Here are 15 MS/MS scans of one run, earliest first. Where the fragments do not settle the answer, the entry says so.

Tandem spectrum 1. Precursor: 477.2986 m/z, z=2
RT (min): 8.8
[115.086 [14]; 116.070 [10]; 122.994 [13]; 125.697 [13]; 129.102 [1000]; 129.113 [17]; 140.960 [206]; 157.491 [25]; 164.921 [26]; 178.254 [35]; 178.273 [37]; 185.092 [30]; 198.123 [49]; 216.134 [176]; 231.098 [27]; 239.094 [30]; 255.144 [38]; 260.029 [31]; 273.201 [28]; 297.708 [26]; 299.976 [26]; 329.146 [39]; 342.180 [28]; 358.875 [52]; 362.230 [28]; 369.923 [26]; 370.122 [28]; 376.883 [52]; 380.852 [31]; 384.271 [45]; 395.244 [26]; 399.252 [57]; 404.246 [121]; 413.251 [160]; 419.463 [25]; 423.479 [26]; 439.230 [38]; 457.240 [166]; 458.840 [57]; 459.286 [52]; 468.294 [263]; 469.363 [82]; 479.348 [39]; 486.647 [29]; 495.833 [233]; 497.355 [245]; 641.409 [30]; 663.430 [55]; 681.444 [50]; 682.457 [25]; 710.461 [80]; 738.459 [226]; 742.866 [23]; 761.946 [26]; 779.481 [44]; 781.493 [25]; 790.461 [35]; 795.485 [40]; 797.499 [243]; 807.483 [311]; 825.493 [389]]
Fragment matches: nothing assigned
Likeliest peptide: unassigned
Precursor neutral mass: 952.583 Da

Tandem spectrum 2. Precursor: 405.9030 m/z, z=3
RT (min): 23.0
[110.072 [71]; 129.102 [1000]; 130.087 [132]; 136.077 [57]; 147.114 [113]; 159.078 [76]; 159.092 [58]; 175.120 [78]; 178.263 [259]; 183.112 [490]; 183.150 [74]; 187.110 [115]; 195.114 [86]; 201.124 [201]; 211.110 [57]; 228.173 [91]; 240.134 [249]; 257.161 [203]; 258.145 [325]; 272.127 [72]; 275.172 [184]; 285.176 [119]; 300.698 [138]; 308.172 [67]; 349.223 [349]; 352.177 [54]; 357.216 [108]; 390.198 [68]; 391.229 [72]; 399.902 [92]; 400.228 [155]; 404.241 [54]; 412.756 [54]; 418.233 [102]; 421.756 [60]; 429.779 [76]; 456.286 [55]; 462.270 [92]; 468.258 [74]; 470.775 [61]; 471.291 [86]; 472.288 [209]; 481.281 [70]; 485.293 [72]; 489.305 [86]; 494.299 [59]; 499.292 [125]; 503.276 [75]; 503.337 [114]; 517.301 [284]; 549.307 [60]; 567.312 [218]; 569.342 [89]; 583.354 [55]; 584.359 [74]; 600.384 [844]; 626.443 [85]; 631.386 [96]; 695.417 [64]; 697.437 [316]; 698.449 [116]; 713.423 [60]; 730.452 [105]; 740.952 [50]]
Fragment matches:
147.114  y1+
275.172  y2+
390.198  y3+
503.276  y4+
631.386  y5+
730.452  y6+
429.779  y7++
494.299  y8++
713.423  b6+
357.216  b6++
129.102  y1-H2O+
130.087  y1-NH3+
257.161  y2-H2O+
258.145  y2-NH3+
485.293  y8-H2O++
211.110  b2-H2O+
567.312  b5-H2O+
695.417  b6-H2O+
462.270  b8-H2O++
201.124  a2+
399.902  precursor-H2O+++
400.228  precursor-NH3+++
456.286  VEKV internal
Likeliest peptide: EVEKVKLDQK - 99%
PTMs: none | Precursor mass error: +0.1 ppm | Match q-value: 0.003 | Source protein: Nuclear pore glycoprotein p62 (NUP62, P37198) | Precursor neutral mass: 1214.687 Da | Order not shown by the fragments: E1-V2

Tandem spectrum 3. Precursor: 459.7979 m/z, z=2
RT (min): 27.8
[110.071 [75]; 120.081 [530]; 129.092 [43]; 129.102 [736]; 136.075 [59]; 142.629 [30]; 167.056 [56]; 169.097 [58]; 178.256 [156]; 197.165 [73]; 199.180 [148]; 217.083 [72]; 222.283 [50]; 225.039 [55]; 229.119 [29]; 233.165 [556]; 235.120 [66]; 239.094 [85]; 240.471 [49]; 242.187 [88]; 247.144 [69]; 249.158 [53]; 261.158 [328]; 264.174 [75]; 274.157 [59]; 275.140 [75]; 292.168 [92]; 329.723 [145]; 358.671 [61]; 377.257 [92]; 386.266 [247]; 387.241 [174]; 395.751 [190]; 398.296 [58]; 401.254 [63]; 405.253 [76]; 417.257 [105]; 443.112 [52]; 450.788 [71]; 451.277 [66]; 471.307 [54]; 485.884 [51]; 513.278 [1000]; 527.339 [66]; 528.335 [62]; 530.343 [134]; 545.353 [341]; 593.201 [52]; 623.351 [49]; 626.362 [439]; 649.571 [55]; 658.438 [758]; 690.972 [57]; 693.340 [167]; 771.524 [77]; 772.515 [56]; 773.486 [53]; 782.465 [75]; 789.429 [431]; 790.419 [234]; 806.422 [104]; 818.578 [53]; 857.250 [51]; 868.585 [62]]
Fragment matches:
417.257  y3+
545.353  y4+
771.524  y6+
386.266  y6++
261.158  b2+
658.438  b5+
329.723  b5++
129.102  y1-H2O+
527.339  y4-H2O+
528.335  y4-NH3+
233.165  a2+
450.788  precursor-H2O++
451.277  precursor-NH3++
120.081  Imm-F
Likeliest peptide: FLIKRNK - 80%
Precursor neutral mass: 917.581 Da

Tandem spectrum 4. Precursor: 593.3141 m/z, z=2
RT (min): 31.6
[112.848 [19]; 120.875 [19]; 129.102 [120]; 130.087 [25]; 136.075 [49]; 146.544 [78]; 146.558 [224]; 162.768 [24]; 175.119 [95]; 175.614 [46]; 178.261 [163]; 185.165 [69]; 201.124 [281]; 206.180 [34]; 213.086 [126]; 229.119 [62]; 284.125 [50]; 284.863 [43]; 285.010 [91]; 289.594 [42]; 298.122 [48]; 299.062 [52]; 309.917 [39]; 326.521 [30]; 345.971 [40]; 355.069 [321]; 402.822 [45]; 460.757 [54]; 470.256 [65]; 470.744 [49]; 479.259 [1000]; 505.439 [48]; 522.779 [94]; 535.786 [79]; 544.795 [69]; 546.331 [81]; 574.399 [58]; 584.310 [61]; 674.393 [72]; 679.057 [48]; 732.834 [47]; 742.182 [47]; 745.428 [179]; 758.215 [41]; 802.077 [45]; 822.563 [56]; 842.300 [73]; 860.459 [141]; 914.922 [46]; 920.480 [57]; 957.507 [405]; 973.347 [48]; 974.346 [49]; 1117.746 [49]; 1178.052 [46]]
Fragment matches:
175.119  y1+
546.331  y5+
674.393  y6+
745.428  y7+
860.459  y8+
957.507  y9+
479.259  y9++
229.119  b2+
470.256  y9-H2O++
470.744  y9-NH3++
201.124  a2+
584.310  precursor-H2O++
213.086  PD internal
284.125  PDA internal
Likeliest peptide: DLPDAQTAAKR - 98%
PTMs: none | Precursor mass error: -1.1 ppm | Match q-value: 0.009 | Source protein: Regulator of G-protein signaling 10 (RGS10, O43665) | Precursor neutral mass: 1184.614 Da | Order not shown by the fragments: D1-L2, T7-K10

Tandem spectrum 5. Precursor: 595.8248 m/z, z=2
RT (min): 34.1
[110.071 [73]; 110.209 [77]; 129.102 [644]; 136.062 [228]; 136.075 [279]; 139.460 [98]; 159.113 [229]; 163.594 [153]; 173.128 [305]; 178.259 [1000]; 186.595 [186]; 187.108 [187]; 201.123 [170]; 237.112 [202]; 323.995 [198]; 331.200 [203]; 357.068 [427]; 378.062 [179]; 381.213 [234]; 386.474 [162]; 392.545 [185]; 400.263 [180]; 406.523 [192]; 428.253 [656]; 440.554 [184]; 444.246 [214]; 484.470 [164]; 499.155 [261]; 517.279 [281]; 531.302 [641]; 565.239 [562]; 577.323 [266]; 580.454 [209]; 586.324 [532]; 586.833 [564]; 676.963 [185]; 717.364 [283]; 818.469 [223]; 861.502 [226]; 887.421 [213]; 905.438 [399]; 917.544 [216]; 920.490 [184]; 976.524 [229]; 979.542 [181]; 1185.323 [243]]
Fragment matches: nothing assigned
Likeliest peptide: none found
Precursor neutral mass: 1189.635 Da

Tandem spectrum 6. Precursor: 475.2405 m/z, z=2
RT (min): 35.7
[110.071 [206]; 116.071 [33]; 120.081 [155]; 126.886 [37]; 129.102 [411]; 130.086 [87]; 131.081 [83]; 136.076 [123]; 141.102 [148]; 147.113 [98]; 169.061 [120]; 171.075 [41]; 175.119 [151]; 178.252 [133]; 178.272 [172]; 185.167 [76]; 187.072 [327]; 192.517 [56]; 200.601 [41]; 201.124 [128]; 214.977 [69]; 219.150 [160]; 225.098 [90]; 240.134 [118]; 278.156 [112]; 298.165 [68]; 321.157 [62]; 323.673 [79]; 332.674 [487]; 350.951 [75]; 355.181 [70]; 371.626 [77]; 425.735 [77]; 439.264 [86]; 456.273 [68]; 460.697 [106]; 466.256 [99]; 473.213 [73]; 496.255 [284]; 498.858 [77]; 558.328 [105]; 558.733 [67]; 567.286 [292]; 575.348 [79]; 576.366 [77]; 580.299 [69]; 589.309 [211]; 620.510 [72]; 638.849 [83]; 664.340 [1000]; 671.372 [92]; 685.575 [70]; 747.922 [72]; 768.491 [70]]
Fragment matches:
175.119  y1+
496.255  y4+
567.286  y5+
664.340  y6+
332.674  y6++
187.072  b2+
321.157  y2-NH3+
323.673  y6-H2O++
169.061  b2-H2O+
136.076  Imm-Y
Likeliest peptide: EGVPASAYR - 95%
PTMs: none | Precursor mass error: -0.1 ppm | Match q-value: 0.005 | Source protein: Spermatogenesis-associated protein 2-like protein (SPATA2L, Q8IUW3) | Precursor neutral mass: 948.466 Da | Order not shown by the fragments: E1-G2, S6-Y8

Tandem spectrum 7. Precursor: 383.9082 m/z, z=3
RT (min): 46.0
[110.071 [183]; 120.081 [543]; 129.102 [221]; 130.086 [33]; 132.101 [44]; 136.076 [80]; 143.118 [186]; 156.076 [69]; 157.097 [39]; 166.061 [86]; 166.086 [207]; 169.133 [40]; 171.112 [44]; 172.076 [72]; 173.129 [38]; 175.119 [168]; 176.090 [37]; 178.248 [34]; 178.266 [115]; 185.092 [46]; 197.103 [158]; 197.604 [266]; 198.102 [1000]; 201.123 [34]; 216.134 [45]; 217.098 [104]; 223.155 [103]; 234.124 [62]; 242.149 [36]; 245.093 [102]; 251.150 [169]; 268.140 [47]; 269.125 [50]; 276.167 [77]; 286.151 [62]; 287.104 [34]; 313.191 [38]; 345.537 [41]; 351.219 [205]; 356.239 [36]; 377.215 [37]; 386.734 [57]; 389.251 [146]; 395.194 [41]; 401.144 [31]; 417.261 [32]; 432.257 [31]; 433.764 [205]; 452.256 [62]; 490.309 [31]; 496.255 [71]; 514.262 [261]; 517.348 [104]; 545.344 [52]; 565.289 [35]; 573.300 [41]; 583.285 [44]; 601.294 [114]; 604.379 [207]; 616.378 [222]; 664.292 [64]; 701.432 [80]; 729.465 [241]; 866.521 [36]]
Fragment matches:
175.119  y1+
432.257  y3+
545.344  y4+
616.378  y5+
729.465  y6+
866.521  y7+
433.764  y7++
490.309  y8++
171.112  b2+
286.151  y2-H2O+
143.118  a2+
110.071  Imm-H
Likeliest peptide: AVIHLALKER - 99%
PTMs: none | Precursor mass error: -0.2 ppm | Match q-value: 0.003 | Source protein: Splicing factor 3A subunit 1 (SF3A1, Q15459) | Precursor neutral mass: 1148.703 Da | Order not shown by the fragments: A1-V2, K8-E9

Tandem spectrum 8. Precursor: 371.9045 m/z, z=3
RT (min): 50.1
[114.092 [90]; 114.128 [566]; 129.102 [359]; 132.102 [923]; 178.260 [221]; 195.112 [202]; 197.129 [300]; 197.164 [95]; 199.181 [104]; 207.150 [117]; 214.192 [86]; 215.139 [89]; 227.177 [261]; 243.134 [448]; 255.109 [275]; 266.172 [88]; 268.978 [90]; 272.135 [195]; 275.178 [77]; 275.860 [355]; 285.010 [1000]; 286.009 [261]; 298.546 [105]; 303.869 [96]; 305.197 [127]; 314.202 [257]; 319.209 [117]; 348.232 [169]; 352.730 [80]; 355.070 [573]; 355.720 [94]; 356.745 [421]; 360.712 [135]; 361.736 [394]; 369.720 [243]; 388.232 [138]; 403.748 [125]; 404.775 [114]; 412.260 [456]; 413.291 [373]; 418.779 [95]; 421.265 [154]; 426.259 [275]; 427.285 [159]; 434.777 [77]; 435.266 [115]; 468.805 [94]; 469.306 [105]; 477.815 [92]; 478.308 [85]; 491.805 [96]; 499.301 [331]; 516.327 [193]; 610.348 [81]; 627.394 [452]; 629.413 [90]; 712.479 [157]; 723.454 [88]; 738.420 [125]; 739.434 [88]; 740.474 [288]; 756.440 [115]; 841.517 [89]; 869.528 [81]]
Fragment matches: nothing assigned
Likeliest peptide: not identified
Precursor neutral mass: 1112.692 Da

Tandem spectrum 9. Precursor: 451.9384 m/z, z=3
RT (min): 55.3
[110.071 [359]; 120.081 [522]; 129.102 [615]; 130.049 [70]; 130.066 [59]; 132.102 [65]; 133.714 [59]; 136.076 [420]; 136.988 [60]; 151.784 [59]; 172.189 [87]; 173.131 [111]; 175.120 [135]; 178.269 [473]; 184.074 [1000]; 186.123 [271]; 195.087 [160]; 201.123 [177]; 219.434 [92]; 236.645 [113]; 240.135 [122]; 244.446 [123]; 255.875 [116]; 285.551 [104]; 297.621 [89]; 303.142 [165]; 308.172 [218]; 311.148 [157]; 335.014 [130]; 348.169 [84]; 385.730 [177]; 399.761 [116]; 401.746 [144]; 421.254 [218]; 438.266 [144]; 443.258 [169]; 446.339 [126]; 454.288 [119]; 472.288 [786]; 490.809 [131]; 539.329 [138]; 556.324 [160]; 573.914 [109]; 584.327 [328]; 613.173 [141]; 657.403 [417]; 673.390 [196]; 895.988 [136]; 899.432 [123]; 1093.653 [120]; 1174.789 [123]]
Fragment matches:
175.120  y1+
472.288  y4+
236.645  y4++
657.403  y6+
195.087  b2+
308.172  b3+
421.254  b4+
584.327  b5+
556.324  a5+
110.071  Imm-H
136.076  Imm-Y
Likeliest peptide: HGIIYIGKPSLR - 98%
PTMs: none | Precursor mass error: +0.4 ppm | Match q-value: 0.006 | Source protein: Calcium uptake protein 2, mitochondrial (MICU2, Q8IYU8) | Precursor neutral mass: 1352.793 Da | Order not shown by the fragments: H1-G2, G7-K8, P9-L11

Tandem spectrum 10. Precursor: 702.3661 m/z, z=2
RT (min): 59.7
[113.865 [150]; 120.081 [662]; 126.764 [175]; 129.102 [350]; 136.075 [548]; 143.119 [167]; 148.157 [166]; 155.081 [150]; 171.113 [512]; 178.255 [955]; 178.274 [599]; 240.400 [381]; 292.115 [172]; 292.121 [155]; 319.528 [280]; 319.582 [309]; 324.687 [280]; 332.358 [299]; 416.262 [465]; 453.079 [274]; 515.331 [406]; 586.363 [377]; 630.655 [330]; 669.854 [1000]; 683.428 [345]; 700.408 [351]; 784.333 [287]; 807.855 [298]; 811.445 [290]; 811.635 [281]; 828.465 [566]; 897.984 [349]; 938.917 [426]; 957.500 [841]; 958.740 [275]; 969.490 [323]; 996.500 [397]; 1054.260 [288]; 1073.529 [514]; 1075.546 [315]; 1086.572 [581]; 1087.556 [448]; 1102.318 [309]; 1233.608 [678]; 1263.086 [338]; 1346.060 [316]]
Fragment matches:
416.262  y3+
515.331  y4+
586.363  y5+
700.408  y6+
828.465  y7+
957.500  y8+
1086.572  y9+
1233.608  y10+
171.113  b2+
811.445  y7-NH3+
143.119  a2+
120.081  Imm-F
Likeliest peptide: VAFEEQNAVLQR - 99%
PTMs: none | Precursor mass error: -2.0 ppm | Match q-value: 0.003 | Source protein: SWI/SNF-related matrix-associated actin-dependent regulator of chromatin subfamily E member 1-related (HMG20B, Q9P0W2) | Precursor neutral mass: 1402.718 Da | Order not shown by the fragments: V1-A2, L10-R12

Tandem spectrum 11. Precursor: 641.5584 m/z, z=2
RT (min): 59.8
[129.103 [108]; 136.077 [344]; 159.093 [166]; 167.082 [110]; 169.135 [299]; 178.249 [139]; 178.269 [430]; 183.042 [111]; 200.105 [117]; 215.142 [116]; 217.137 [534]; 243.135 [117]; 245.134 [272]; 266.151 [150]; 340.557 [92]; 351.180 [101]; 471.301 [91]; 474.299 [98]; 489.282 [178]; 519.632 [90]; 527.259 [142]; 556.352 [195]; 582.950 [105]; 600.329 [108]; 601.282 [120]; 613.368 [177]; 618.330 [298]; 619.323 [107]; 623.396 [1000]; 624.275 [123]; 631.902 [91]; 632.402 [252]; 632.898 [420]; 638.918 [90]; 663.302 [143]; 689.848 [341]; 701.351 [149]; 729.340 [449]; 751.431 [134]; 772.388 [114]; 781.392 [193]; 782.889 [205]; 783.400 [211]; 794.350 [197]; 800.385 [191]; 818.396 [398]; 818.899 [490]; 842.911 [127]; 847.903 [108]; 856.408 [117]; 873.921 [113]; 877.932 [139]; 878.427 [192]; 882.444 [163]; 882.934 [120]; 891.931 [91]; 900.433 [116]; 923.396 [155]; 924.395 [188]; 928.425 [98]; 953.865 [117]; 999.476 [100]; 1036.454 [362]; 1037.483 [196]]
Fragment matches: nothing assigned
Likeliest peptide: unidentified
Precursor neutral mass: 1281.102 Da

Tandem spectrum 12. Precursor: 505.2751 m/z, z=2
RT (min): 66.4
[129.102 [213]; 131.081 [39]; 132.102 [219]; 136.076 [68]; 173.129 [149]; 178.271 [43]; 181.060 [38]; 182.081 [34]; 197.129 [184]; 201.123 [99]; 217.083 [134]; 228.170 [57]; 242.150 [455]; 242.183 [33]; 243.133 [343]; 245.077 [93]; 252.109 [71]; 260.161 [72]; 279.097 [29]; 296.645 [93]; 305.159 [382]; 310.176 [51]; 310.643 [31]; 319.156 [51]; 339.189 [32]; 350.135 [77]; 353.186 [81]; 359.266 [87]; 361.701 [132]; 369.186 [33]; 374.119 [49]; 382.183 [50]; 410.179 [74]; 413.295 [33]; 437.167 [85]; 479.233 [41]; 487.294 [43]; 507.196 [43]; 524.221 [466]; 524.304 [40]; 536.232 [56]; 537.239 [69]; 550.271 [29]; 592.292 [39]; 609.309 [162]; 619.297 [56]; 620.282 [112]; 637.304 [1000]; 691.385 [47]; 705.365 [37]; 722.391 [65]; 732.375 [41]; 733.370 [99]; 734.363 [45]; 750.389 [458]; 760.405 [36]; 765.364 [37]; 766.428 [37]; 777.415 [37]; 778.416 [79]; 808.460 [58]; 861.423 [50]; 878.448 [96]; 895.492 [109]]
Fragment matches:
132.102  y1+
260.161  y2+
410.179  b4+
524.221  b5+
637.304  b6+
319.156  b6++
750.389  b7+
878.448  b8+
242.150  y2-H2O+
243.133  y2-NH3+
507.196  b5-NH3+
619.297  b6-H2O+
620.282  b6-NH3+
310.643  b6-NH3++
732.375  b7-H2O+
861.423  b8-NH3+
131.081  a2+
382.183  a4+
609.309  a6+
722.391  a7+
252.109  NH internal
479.233  NHNI internal
Likeliest peptide: SANHNILQI - 90%
PTMs: none | Precursor mass error: +0.4 ppm | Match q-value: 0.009 | Precursor neutral mass: 1008.536 Da | Order not shown by the fragments: S1-H4

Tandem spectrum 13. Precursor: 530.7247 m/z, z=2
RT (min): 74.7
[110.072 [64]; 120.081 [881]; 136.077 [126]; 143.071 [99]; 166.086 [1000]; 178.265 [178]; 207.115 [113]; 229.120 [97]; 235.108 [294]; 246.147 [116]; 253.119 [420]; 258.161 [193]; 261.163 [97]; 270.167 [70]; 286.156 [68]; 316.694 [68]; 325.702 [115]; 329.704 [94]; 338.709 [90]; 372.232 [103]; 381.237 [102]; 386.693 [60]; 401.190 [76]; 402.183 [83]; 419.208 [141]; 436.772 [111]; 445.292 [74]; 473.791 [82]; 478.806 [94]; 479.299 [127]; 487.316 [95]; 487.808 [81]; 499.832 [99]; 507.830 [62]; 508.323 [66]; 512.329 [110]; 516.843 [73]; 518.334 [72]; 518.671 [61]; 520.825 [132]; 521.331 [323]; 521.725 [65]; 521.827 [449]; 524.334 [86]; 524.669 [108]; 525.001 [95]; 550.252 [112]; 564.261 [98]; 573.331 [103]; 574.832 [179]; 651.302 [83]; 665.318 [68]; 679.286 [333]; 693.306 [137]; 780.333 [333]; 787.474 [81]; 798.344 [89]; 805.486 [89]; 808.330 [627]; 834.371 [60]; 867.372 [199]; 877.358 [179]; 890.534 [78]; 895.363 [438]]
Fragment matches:
166.086  y1+
253.119  y2+
798.344  y6+
419.208  b3+
550.252  b4+
679.286  b5+
808.330  b6+
895.363  b7+
780.333  y6-H2O+
401.190  b3-H2O+
402.183  b3-NH3+
877.358  b7-H2O+
235.108  a2+
867.372  a7+
521.725  precursor-H2O++
564.261  FRME internal
120.081  Imm-F
Likeliest peptide: DFRMEESF - 95%
PTMs: none | Precursor mass error: +1.6 ppm | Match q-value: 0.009 | Source protein: Lamina-associated polypeptide 2, isoforms beta/gamma (TMPO, P42167) | Precursor neutral mass: 1059.435 Da | Order not shown by the fragments: D1-F2

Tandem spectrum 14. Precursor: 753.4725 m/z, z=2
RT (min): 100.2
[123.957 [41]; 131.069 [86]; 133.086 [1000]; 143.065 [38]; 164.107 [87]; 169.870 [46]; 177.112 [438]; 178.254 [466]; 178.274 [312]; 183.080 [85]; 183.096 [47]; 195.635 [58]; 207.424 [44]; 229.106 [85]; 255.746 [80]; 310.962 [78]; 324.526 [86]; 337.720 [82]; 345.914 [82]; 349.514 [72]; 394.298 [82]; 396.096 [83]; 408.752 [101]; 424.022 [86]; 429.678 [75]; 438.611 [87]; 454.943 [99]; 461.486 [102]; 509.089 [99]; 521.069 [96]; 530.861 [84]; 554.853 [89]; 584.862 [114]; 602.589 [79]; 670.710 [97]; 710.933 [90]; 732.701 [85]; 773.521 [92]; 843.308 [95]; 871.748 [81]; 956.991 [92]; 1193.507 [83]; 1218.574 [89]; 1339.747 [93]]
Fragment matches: nothing assigned
Likeliest peptide: no reliable match
Precursor neutral mass: 1504.930 Da

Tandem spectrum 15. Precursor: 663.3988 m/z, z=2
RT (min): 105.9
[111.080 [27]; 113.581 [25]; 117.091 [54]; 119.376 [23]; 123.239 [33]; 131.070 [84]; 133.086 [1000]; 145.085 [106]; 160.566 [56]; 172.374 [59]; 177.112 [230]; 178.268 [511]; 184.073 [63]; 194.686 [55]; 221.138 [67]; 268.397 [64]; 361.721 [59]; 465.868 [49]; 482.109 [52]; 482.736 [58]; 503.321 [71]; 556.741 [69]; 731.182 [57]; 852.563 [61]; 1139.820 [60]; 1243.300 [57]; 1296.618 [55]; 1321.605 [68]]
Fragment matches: nothing assigned
Likeliest peptide: no confident match
Precursor neutral mass: 1324.783 Da

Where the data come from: Taxonomy: Homo sapiens. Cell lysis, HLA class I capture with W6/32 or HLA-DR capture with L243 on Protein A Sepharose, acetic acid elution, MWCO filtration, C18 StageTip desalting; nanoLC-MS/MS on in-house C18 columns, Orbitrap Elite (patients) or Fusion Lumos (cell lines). Measurement was carried out with no protease digestion. Ions fragmented via HCD.